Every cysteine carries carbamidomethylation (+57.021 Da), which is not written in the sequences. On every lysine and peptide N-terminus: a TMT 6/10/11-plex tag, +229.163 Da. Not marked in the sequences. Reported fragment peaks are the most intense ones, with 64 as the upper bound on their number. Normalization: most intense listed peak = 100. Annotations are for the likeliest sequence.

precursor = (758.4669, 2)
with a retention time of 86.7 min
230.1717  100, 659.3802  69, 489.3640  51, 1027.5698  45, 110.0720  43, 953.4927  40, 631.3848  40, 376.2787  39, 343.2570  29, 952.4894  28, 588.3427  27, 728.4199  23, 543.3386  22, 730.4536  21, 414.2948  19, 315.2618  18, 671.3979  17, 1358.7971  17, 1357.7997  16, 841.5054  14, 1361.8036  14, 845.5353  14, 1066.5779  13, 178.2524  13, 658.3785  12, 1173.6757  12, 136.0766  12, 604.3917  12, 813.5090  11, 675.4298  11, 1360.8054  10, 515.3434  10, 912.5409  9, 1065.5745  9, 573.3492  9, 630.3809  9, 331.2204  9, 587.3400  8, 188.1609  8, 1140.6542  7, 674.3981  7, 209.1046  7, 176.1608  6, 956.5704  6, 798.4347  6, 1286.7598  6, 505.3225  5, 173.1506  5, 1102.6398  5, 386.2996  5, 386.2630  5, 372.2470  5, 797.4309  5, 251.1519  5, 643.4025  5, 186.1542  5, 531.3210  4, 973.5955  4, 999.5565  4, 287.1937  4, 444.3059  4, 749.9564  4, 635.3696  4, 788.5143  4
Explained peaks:
y1	376.2787
y2	489.3640
y3	604.3917
y4	675.4298
y5	788.5143
y6	845.5353
y7	973.5955
y8	1102.6398
y9	1173.6757
y9 2+	587.3400
b1	343.2570
b2	414.2948
b3	543.3386
b4	671.3979
b5	728.4199
b6	841.5054
b7	912.5409
b8	1027.5698
b9	1140.6542
y7-NH3	956.5704
a1	315.2618
a2	386.2996
a3	515.3434
a4	643.4025
a6	813.5090
parent-NH3 2+	749.9564
whole tag	230.1717
Interpretation: LAEQGIADIK (confidence 0.99)
Modifications: only the fixed ones
Monoisotopic mass: 1514.9074 Da
Error: +7.8 ppm
Measured neutral mass: 1514.919 Da
Order not shown by the fragments: none

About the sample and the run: Source species: Desulfitobacterium hafniense DCB-2. The sample: strain: DCB-2; material: cells; extract: OFF-Gel peptide fraction; fraction: 02. The protease here was trypsin. Setup: Orbitrap Fusion Lumos, HCD.